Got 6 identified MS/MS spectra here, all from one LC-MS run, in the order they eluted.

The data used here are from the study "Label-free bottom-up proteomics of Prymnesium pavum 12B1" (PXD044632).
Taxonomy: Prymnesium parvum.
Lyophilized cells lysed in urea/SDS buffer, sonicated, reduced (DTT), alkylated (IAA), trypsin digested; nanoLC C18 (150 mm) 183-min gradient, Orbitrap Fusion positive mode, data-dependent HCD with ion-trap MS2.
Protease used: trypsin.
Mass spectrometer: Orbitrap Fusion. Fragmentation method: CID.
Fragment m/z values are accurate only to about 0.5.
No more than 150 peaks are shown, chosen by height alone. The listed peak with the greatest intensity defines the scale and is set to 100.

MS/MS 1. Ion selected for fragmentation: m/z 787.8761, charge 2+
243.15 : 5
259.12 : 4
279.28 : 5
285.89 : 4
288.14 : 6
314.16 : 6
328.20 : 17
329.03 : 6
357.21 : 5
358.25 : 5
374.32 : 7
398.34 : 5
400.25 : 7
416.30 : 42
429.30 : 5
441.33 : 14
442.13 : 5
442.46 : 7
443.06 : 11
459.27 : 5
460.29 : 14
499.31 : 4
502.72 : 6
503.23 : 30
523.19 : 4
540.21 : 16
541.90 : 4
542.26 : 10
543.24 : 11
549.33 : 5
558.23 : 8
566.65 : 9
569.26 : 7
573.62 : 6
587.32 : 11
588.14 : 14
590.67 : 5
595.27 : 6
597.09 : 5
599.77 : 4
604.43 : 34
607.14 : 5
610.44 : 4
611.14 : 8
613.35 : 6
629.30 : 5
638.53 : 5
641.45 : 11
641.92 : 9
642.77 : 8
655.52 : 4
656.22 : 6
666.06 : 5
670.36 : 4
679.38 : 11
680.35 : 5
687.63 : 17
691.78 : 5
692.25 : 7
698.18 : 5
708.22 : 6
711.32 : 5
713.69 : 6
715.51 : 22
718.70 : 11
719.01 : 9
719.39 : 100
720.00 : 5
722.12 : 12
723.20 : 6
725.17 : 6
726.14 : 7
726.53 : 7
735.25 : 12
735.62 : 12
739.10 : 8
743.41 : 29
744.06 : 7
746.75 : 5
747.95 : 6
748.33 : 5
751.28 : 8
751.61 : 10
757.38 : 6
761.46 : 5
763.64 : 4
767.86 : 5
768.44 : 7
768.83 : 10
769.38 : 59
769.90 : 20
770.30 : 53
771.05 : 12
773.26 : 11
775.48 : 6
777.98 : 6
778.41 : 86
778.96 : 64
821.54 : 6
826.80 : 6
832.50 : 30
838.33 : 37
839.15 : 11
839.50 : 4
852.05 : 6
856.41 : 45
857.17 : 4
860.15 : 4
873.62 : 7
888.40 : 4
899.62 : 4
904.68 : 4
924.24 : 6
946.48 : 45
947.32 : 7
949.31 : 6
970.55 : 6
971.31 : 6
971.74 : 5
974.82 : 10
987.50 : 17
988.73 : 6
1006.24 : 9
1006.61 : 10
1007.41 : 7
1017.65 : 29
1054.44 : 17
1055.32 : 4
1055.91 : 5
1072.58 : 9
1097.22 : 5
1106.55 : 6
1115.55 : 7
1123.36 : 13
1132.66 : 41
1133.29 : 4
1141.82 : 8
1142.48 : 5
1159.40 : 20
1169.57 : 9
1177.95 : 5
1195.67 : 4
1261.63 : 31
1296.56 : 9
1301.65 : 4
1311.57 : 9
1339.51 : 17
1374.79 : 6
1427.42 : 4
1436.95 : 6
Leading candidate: EALEDANIDTSPATK
Confidence: 0.99
Peak assignments:
* 314.16 = b3
* 416.30 = y4
* 503.23 = y5
* 540.21 = b5-H2O
* 558.23 = b5
* 587.32 = y6-NH3
* 604.43 = y6
* 629.30 = b6
* 719.39 = y7
* 743.41 = b7
* 778.41 = precursor-H2O(2+)
* 832.50 = y8
* 856.41 = b8
* 946.48 = y9
* 947.32 = y9 13C
* 1017.65 = y10
* 1054.44 = b10-H2O
* 1055.32 = b10-H2O 13C
* 1072.58 = b10
* 1115.55 = y11-NH3
* 1132.66 = y11
* 1142.48 = b11-NH3
* 1159.40 = b11
* 1261.63 = y12
* 1374.79 = y13

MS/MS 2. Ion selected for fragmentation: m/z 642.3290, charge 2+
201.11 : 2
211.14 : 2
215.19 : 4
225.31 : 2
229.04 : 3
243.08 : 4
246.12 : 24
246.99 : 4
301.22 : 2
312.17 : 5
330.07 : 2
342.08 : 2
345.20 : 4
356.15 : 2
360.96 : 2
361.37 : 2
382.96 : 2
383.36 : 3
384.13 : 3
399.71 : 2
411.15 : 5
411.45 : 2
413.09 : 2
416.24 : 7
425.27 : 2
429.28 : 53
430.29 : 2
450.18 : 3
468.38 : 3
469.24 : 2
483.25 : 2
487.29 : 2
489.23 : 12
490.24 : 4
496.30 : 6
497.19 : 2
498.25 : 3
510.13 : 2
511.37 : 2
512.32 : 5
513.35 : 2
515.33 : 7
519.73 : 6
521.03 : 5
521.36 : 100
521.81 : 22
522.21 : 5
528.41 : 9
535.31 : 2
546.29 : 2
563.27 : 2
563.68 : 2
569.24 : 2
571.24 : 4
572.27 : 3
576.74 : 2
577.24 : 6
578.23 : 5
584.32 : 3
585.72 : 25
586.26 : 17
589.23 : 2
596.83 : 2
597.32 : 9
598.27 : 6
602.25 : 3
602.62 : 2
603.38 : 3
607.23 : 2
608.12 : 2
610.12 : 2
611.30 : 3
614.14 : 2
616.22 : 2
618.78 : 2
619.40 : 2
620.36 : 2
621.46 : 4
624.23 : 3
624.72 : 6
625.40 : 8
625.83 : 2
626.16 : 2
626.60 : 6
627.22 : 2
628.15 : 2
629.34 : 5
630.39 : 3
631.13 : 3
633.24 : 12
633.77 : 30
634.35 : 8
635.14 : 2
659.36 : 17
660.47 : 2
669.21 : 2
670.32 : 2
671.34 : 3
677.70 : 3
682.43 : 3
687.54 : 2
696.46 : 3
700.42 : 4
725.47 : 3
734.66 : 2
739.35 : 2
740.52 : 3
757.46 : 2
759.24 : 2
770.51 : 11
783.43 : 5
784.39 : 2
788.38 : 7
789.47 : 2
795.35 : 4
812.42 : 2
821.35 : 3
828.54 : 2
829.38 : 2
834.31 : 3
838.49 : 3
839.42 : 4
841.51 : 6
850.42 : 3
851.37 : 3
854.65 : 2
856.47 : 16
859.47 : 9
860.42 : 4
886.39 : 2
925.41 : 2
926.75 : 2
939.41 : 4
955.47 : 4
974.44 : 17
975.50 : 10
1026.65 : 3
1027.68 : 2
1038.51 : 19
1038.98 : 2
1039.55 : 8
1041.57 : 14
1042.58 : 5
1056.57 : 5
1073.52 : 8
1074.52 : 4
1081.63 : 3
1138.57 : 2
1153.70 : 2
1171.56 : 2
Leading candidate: IPVDAEGIQDAR
Confidence: 0.99
Peak assignments:
* 211.14 = b2
* 246.12 = y2
* 468.38 = a5
* 489.23 = y4
* 490.24 = y4 13C
* 496.30 = b5
* 497.19 = b5 13C
* 528.41 = y10-H2O(2+)
* 584.32 = y5-H2O
* 585.72 = y11(2+)
* 597.32 = a6
* 602.25 = y5
* 625.40 = b6
* 633.24 = precursor-H2O(2+)
* 659.36 = y6
* 660.47 = y6 13C
* 682.43 = b7
* 788.38 = y7
* 789.47 = y7 13C
* 795.35 = b8
* 859.47 = y8
* 860.42 = y8 13C
* 974.44 = y9
* 975.50 = y9 13C
* 1038.51 = b10
* 1073.52 = y10
* 1074.52 = y10 13C

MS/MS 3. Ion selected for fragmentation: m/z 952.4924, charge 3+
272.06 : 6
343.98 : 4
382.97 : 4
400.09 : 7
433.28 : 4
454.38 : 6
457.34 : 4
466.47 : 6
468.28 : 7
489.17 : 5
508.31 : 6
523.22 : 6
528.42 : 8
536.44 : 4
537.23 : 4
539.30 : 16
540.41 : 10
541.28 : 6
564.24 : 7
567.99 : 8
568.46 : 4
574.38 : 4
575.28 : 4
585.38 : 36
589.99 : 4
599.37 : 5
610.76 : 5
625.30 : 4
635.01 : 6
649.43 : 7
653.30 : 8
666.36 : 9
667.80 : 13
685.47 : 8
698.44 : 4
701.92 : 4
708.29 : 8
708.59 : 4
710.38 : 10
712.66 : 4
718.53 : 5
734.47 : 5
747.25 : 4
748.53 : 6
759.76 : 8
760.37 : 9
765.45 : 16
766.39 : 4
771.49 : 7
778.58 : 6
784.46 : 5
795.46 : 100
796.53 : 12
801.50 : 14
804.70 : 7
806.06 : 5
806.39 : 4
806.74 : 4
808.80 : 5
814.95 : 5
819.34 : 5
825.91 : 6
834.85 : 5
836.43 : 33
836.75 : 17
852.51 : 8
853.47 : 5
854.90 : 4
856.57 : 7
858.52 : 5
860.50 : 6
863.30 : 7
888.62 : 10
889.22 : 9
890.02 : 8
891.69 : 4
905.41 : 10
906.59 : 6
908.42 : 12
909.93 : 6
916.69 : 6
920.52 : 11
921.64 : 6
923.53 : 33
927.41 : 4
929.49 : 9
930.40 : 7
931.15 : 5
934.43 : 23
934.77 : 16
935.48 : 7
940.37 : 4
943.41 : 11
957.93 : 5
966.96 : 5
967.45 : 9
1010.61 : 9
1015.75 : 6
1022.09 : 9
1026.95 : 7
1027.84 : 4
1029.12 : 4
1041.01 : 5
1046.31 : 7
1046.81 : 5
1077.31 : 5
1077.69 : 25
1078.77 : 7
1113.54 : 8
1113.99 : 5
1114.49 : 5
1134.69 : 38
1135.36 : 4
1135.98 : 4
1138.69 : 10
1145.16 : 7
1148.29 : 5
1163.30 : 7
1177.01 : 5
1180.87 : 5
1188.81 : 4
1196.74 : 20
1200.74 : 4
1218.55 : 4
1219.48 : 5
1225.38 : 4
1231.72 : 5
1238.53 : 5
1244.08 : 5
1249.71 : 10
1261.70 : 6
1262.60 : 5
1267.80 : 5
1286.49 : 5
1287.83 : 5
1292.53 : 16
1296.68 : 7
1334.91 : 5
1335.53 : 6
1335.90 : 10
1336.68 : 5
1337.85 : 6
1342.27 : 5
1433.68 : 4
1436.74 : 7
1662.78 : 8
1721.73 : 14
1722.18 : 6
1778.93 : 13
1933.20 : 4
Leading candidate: IGPQGNVVASPQTSGQSLGPGQPLGAGQPR
Confidence: 0.98
Peak assignments:
* 457.34 = y4
* 528.42 = y5
* 539.30 = a6 or y11(2+)
* 585.38 = y6
* 666.36 = b7
* 667.80 = y14(2+)
* 698.44 = y7
* 760.37 = y16(2+)
* 765.45 = b8
* 766.39 = b8 13C
* 795.46 = y8
* 796.53 = y8 13C
* 836.43 = b9
* 923.53 = y9 or b10
* 929.49 = b20-H2O(2+)
* 967.45 = y20(2+) or b21(2+)
* 1010.61 = y21(2+)
* 1022.09 = b22-H2O(2+)
* 1077.69 = y11
* 1078.77 = y11 13C
* 1134.69 = y12
* 1145.16 = y24(2+)
* 1249.71 = b13
* 1292.53 = b28(2+)
* 1778.93 = b19

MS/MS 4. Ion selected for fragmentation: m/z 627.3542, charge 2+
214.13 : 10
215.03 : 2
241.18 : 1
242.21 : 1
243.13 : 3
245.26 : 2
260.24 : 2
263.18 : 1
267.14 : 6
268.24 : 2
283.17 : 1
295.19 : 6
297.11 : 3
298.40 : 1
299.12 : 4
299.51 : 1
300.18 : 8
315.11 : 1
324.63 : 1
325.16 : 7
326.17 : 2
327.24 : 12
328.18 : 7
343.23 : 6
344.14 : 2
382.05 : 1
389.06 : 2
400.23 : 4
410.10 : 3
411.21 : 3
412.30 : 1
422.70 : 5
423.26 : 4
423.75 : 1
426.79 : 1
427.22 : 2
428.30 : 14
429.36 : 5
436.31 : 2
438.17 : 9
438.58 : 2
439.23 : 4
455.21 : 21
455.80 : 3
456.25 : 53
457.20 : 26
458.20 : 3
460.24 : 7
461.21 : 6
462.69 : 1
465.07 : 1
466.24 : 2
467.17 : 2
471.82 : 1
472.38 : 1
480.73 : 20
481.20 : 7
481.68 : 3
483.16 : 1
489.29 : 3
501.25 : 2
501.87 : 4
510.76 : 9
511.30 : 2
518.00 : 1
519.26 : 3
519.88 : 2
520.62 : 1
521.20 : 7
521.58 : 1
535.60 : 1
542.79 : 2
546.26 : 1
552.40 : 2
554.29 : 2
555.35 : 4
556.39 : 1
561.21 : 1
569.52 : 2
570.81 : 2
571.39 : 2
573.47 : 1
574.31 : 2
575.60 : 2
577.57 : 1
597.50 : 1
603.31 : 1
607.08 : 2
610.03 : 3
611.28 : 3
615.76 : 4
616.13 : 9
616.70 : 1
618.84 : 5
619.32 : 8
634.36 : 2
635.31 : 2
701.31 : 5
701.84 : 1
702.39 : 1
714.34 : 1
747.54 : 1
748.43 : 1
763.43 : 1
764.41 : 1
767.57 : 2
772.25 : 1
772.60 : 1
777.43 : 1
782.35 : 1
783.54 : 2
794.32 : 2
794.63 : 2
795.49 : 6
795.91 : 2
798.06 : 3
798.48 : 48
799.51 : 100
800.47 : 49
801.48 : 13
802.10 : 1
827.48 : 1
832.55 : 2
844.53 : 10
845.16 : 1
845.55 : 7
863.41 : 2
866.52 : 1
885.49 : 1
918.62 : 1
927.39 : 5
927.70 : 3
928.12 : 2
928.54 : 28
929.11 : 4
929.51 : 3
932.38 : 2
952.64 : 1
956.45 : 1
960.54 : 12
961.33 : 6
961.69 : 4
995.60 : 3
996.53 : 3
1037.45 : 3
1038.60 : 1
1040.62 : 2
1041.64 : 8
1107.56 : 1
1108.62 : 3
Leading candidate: GGVLEPAGIAEIK
Confidence: 0.99
Peak assignments:
* 214.13 = b3
* 243.13 = y2-NH3
* 299.12 = a4
* 327.24 = b4
* 428.30 = a5
* 438.17 = b5-H2O
* 455.21 = y9-H2O(2+)
* 456.25 = b5
* 460.24 = y4
* 555.35 = y5-H2O
* 556.39 = y5-H2O 13C
* 798.48 = y8
* 1040.62 = y10

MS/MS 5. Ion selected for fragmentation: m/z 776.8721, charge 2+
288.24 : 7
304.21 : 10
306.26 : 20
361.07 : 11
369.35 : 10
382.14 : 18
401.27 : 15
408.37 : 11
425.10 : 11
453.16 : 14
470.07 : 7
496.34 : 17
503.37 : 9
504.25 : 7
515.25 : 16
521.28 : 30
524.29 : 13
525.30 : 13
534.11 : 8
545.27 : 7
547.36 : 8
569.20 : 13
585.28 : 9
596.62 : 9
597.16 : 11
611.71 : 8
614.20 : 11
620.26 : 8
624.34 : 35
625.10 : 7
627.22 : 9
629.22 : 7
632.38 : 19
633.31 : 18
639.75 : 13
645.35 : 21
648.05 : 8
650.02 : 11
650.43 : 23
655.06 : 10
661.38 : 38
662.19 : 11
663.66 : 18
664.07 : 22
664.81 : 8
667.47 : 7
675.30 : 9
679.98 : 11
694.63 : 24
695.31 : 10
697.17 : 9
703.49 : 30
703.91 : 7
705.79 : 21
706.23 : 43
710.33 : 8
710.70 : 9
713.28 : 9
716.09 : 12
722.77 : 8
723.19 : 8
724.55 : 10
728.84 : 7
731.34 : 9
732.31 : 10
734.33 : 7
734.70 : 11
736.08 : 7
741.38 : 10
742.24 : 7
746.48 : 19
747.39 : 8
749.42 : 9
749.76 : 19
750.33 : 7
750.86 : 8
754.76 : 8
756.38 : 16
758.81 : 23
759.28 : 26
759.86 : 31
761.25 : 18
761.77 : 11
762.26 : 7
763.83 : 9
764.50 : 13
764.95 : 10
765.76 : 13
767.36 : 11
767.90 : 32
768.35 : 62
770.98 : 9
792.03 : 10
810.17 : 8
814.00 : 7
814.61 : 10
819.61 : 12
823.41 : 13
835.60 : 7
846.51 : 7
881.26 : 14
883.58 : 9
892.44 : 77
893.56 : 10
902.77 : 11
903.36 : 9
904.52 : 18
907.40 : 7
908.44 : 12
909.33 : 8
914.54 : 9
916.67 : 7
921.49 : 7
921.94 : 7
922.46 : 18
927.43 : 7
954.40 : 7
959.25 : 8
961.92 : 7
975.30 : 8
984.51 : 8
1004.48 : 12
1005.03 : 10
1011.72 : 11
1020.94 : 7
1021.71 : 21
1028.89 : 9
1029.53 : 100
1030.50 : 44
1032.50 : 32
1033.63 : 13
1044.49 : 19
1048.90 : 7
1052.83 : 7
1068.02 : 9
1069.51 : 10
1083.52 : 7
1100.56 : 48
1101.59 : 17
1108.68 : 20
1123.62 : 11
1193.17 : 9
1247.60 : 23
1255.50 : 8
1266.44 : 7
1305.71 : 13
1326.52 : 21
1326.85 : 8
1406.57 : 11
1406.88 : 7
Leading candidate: AAYFAHLEEC(+57.02)LTK
Confidence: 0.99
Peak assignments:
* 288.24 = b3-H2O
* 306.26 = b3
* 453.16 = b4
* 515.25 = y8(2+)
* 521.28 = y4
* 524.29 = b5
* 624.34 = y10(2+)
* 650.43 = y5
* 661.38 = b6
* 662.19 = b6 13C
* 706.23 = y11(2+)
* 741.38 = y12(2+)
* 756.38 = b7-H2O
* 768.35 = precursor-H2O(2+)
* 892.44 = y7
* 893.56 = y7 13C
* 903.36 = b8
* 1029.53 = y8
* 1030.50 = y8 13C
* 1032.50 = b9
* 1033.63 = b9 13C
* 1083.52 = y9-NH3
* 1100.56 = y9
* 1101.59 = y9 13C
* 1247.60 = y10
* 1305.71 = b11
* 1406.57 = b12

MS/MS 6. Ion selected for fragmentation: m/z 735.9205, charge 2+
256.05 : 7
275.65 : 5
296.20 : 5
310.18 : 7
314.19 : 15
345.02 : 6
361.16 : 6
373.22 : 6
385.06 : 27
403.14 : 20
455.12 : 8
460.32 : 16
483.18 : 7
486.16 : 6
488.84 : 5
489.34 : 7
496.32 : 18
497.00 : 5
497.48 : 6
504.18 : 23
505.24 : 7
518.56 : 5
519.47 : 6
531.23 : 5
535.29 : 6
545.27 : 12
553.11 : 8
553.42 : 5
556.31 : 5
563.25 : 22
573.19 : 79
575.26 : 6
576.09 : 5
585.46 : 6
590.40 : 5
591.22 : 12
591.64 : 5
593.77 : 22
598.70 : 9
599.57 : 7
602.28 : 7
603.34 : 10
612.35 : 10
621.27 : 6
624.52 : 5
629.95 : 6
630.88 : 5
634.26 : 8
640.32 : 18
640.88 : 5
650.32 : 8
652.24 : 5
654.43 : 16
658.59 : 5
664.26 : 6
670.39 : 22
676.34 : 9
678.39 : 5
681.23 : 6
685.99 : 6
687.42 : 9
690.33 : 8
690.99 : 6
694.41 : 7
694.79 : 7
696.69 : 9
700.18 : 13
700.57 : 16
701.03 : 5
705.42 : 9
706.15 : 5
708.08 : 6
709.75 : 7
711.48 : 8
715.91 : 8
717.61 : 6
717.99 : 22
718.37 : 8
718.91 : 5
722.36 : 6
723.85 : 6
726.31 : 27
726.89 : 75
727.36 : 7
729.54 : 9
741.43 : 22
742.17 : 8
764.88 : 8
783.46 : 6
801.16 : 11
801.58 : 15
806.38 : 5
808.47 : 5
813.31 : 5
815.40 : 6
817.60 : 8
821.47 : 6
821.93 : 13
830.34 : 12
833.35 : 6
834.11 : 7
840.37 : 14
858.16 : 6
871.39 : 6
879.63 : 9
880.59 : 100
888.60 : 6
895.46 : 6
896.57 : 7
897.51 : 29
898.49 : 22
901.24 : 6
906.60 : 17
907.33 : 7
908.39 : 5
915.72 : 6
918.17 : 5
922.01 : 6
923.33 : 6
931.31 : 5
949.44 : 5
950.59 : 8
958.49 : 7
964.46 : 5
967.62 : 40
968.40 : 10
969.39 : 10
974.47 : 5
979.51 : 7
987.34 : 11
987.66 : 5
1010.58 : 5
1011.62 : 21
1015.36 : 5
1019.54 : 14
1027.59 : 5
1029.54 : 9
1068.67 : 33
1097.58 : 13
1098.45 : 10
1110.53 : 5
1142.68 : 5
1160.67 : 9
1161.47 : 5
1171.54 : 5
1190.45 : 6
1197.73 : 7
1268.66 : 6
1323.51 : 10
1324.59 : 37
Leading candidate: (+42.01)-TSTATSPLPLTLVK
Confidence: 0.99
Peak assignments:
* 314.19 = b3-H2O
* 403.14 = b4
* 460.32 = y4
* 486.16 = b5-H2O
* 504.18 = b5
* 505.24 = b5 13C
* 563.25 = a6
* 573.19 = b6-H2O
* 591.22 = b6
* 670.39 = y6
* 726.89 = precursor-H2O(2+)
* 880.59 = y8
* 950.59 = y9-NH3
* 967.62 = y9
* 1011.62 = b10
* 1068.67 = y10
* 1324.59 = b13